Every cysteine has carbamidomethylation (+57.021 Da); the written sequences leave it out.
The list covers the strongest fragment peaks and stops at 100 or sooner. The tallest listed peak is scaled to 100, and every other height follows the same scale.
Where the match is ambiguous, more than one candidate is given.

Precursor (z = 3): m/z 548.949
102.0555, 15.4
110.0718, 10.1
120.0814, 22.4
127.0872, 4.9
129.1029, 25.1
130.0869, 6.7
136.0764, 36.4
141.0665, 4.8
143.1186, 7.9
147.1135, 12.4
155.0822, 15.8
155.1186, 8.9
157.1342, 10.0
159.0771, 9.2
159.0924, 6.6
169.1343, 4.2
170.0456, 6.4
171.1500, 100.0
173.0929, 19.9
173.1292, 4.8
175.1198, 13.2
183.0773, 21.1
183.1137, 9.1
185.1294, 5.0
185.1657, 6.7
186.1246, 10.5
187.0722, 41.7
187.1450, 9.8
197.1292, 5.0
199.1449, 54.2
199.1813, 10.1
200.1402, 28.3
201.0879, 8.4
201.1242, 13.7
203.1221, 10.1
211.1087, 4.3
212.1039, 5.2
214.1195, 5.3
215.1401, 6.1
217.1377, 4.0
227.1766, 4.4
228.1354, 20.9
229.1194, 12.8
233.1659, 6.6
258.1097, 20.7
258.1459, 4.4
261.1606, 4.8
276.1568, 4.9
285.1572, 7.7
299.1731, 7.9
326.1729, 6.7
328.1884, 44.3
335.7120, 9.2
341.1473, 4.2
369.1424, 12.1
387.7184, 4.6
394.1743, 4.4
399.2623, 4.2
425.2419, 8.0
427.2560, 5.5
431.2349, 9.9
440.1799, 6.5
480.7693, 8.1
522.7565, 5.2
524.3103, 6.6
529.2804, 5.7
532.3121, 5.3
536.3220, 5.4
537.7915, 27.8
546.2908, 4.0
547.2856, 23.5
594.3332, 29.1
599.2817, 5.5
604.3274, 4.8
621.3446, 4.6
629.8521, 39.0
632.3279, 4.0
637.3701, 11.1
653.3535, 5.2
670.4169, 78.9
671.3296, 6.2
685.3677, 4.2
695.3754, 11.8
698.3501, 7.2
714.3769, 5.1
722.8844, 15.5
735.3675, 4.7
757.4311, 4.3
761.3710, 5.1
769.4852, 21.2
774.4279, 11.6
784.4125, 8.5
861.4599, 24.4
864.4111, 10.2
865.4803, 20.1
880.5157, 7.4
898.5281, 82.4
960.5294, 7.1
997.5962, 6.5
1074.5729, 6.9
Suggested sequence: EAGEALNVSHTTFLR (firm)
Modifications: none
Bond coverage: 11 of 14
Order not fixed by the main ion series: E1-A2, T12-L14
Matched peaks:
102.0555 → a(1)
110.0718 → immonium H
120.0814 → immonium F
173.0929 → a(2)
175.1198 → y(1)
183.0773 → b(2)-H2O
201.0879 → b(2)
258.1097 → b(3)
299.1731 → ALN internal
369.1424 → b(4)-H2O
387.7184 → y(6)++
431.2349 → y(7)++
440.1799 → b(5)-H2O
480.7693 → y(8)++
529.2804 → y(9)-NH3++
536.3220 → y(4)
537.7915 → y(9)++
594.3332 → y(10)++
621.3446 → y(11)-NH3++
629.8521 → y(11)++
637.3701 → y(5)
685.3677 → y(12)-H2O++
714.3769 → y(13)-NH3++
722.8844 → y(13)++
774.4279 → y(6)
861.4599 → y(7)
960.5294 → y(8)
1074.5729 → y(9)
Probable co-eluting peptide: VVEVPVEVVK, 2+, precursor 548.83. Ions: y(1) 147.1135, b(2) 199.1449, b(3) 328.1884, b(4) 427.2560, b(5) 524.3103, y(6) 670.4169, y(7) 769.4852, y(8) 898.5281, y(9) 997.5962

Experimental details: The proteins had been digested by trypsin. Instrument: Orbitrap Fusion Lumos, HCD.